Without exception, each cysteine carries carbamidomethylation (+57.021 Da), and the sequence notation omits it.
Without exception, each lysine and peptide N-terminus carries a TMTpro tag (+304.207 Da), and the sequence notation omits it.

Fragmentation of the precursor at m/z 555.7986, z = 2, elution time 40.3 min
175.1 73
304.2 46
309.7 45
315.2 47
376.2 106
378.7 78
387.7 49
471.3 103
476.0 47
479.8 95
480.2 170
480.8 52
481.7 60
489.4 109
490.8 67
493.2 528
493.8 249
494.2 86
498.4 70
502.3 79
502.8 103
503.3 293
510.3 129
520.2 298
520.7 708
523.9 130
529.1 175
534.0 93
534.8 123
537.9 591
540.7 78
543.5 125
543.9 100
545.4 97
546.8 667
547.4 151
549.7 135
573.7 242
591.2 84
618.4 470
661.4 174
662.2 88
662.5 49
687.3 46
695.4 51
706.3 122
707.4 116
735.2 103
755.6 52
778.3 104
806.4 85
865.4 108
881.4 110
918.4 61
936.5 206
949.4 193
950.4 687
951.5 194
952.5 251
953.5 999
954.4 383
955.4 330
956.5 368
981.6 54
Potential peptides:
#1 ALECSAR (0.99)
Mass error: +0.2 ppm | Intensity explained: 23% | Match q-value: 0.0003 | Protein's organism: Streptomyces formicae | Precursor neutral mass: 1109.583 Da
What each peak is:
- y1, 175.1
- y3-H2O, 315.2
- b1, 376.2
- b2-H2O, 471.3
- b2, 489.4
- y4, 493.2
- p-H2O(2+), 546.8
- b3, 618.4
- y6, 735.2
- b4, 778.3
- b5, 865.4
- b6-H2O, 918.4
- b6, 936.5

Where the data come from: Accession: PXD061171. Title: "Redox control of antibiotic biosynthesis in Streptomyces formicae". The sample is from Streptomyces formicae. Experimental condition: material: whole-cell biomass; medium: SFM agar; time: 5 days growth. The enzyme used for digestion was trypsin. Mass spectrometer: Orbitrap Eclipse. Fragmentation method: CID. Low-resolution MS/MS; allow 0.5 m/z on fragment masses.